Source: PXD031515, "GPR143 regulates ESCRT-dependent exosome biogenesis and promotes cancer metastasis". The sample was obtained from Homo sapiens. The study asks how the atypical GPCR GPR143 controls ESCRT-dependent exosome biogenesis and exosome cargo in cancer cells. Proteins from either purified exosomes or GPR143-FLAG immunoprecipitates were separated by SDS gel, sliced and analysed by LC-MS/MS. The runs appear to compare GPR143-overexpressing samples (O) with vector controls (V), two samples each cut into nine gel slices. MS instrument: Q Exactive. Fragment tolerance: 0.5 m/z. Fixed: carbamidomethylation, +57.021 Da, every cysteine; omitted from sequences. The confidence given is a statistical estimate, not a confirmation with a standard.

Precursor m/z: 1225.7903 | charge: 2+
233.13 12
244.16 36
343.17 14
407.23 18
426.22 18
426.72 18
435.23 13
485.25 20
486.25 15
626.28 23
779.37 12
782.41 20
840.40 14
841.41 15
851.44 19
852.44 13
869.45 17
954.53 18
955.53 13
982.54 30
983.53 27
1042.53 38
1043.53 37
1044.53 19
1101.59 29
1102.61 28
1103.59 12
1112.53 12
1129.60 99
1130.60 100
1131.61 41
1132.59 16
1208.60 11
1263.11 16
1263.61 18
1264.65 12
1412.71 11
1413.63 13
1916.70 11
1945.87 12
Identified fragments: -
Hits: none found
Observed mass: 2449.566 Da